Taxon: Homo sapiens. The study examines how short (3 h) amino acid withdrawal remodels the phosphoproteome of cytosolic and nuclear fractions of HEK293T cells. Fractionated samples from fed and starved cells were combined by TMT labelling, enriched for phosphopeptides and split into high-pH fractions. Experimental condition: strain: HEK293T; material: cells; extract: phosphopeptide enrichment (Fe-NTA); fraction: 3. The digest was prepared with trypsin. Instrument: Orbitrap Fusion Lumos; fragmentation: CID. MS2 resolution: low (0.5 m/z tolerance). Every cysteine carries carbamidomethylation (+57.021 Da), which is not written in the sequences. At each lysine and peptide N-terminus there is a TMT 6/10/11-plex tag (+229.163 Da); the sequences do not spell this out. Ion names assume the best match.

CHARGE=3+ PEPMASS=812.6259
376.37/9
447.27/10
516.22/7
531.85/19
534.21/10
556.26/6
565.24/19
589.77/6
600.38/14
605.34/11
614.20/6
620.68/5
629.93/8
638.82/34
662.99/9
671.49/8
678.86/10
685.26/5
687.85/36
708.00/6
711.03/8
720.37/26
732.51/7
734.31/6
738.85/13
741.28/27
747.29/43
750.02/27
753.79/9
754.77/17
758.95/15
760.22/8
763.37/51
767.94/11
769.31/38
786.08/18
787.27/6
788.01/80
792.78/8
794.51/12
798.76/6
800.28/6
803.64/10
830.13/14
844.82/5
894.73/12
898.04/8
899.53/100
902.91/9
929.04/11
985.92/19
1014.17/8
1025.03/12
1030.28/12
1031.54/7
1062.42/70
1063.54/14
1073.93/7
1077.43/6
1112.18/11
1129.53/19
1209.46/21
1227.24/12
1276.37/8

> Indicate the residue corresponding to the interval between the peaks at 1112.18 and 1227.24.
The interval measures 115.06 and matches aspartate (D), residue mass 115.03.

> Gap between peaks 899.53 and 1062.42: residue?
They sit 162.89 apart, and that matches tyrosine (Y) (residue mass 163.06).

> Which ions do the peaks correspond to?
{"534.21": "y4", "830.13": "y6", "1112.18": "y8", "1227.24": "y9", "614.20": "y9(2+)", "687.85": "y10(2+)", "769.31": "y11(2+)", "556.26": "b2", "899.53": "b5", "1062.42": "b6", "531.85": "b6(2+)", "1209.46": "b7", "803.64": "b10(2+)", "1073.93": "b14(2+)", "516.22": "y4-H2O", "565.24": "y9-H3PO4(2+)", "1276.37": "y10-H3PO4", "638.82": "y10-H3PO4(2+)", "720.37": "y11-H3PO4(2+)", "760.22": "y11-H2O(2+)", "754.77": "b10-H3PO4(2+)", "902.91": "b12-H3PO4(2+)", "1025.03": "b14-H3PO4(2+)", "1063.54": "b6 13C"}

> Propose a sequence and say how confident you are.
YYDDIYFDS[+79.9663]DS[+79.9663]EDEDR [0.99]